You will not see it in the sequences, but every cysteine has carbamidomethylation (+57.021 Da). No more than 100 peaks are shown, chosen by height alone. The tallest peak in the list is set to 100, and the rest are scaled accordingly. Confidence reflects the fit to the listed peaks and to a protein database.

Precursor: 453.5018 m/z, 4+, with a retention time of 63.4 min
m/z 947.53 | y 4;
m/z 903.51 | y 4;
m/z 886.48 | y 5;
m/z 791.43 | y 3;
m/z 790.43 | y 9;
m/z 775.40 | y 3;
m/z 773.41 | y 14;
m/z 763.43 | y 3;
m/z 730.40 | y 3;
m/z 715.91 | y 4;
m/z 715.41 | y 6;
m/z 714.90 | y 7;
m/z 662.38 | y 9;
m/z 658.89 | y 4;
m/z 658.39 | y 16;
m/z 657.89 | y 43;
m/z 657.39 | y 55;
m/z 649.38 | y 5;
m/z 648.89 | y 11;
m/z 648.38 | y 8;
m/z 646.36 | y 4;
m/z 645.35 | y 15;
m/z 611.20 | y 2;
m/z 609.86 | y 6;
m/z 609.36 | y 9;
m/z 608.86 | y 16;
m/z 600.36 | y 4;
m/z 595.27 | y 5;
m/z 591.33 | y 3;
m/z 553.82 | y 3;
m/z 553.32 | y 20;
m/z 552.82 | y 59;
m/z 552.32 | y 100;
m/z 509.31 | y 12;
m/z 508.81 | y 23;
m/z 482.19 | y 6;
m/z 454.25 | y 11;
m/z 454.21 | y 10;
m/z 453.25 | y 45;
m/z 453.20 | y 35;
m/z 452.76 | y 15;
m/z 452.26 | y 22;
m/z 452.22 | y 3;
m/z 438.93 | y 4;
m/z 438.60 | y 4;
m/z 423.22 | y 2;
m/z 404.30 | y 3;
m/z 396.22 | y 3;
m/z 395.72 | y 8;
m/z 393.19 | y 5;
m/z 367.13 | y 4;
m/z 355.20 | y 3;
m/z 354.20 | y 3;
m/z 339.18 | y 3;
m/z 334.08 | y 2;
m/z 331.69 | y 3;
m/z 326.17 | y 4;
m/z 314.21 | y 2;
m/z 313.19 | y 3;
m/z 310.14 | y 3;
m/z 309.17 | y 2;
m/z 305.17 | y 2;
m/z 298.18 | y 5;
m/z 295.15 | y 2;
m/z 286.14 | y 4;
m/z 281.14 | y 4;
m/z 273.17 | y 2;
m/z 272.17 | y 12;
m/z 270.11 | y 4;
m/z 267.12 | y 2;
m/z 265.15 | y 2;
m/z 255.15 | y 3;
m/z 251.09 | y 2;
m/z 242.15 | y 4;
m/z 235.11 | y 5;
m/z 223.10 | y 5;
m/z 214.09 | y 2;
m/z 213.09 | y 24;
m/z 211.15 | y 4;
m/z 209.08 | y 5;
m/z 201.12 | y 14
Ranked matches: {"GDIPDPLSLIQAYRPR": "99%"}
Modifications: none
Formula: C81H131N23O24
Calculated mass: 1809.9737 Da
Error: +2.4 ppm
Share of listed intensity explained: 71%
Bonds covered: 10 of 15
Residues whose order the peaks leave open: G1-I3, A12-R14, P15-R16
Peaks accounted for: {"201.12": "internal LS", "211.15": "internal IP", "213.09": "internal PD", "214.09": "internal PD isotope", "235.11": "internal AY", "242.15": "internal IQ", "255.15": "y2-NH3", "272.17": "y2", "286.14": "b3", "298.18": "internal PLS", "310.14": "internal PDP", "313.19": "internal IQA", "314.21": "internal LSL", "326.17": "internal DIP", "331.69": "y5++", "395.72": "y6++", "396.22": "y6++ isotope", "423.22": "internal IPDP", "438.60": "y11+++", "438.93": "y11+++ isotope", "508.81": "y8++", "509.31": "y8++ isotope", "552.32": "y9++", "552.82": "y9++ isotope", "553.32": "y9++ 2nd isotope", "553.82": "y9++ 3rd isotope", "595.27": "b6", "608.86": "y10++", "609.36": "y10++ isotope", "609.86": "y10++ 2nd isotope", "645.35": "y5-NH3", "646.36": "y5-NH3 isotope", "648.38": "y11-H2O++", "648.89": "y11-H2O++ isotope", "657.39": "y11++", "657.89": "y11++ isotope", "658.39": "y11++ 2nd isotope", "658.89": "y11++ 3rd isotope", "662.38": "y5", "714.90": "y12++", "715.41": "y12++ isotope", "715.91": "y12++ 2nd isotope", "763.43": "y13++", "773.41": "y6-NH3", "790.43": "y6", "903.51": "y7"}

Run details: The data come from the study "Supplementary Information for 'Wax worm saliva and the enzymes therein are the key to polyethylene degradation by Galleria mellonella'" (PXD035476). The sample was taken from Galleria mellonella. Peptides were generated by digestion with trypsin. Recorded on Q Exactive HF.